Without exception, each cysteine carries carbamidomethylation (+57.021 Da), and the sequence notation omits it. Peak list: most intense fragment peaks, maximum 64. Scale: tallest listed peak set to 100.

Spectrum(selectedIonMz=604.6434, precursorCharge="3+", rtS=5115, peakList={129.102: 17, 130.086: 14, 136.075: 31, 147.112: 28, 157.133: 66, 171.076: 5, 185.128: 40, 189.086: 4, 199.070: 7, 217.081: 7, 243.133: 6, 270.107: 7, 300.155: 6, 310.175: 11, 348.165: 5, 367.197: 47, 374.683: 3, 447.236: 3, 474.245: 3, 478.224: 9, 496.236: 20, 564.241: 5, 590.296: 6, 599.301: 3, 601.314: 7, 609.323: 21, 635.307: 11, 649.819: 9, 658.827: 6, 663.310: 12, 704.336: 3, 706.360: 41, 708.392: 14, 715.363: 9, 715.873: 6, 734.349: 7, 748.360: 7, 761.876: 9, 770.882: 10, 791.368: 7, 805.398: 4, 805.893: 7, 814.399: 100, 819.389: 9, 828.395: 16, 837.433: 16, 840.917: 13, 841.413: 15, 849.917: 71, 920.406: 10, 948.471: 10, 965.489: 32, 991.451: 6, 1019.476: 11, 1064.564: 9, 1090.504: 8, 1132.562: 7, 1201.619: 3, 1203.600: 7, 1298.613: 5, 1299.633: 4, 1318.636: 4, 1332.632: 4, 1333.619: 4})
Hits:
1. LASELN(-nh3)HVQEVLEGYK (prob. 0.75)
2. another sequence or form (prob. 0.25)
Measured neutral mass: 1810.908 Da
Peak annotations:
147.112 → y1
310.175 → y2
367.197 → y3
496.236 → y4
609.323 → y5
708.392 → y6
837.433 → y7
965.489 → y8
1064.564 → y9
1201.619 → y10
601.314 → y10^2+
649.819 → y11^2+
706.360 → y12^2+
770.882 → y13^2+
814.399 → y14^2+
849.917 → y15^2+
185.128 → b2
748.360 → b7
374.683 → b7^2+
1203.600 → b11
129.102 → y1-H2O
130.086 → y1-NH3
478.224 → y4-H2O
948.471 → y8-NH3
474.245 → y8-H2O^2+
761.876 → y13-H2O^2+
805.398 → y14-H2O^2+
805.893 → y14-NH3^2+
840.917 → y15-H2O^2+
841.413 → y15-NH3^2+
157.133 → a2
189.086 → internal SE-CO
199.070 → internal SE-H2O
217.081 → internal SE
243.133 → internal EL
300.155 → internal LEG
348.165 → internal LN(-nh3)H
447.236 → internal LN(-nh3)HV
136.075 → Imm-Y

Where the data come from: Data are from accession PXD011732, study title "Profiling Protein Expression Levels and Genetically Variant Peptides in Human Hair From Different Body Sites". The material is from Homo sapiens. Hair shafts from four body sites of subjects were analysed by label-free shotgun proteomics to test whether protein profiles and genetically variant peptides depend on anatomic site. The aim is forensic identification of individuals and of the site of origin of hair. Digestion of the proteins employed trypsin. Data were collected with HCD fragmentation on Q Exactive.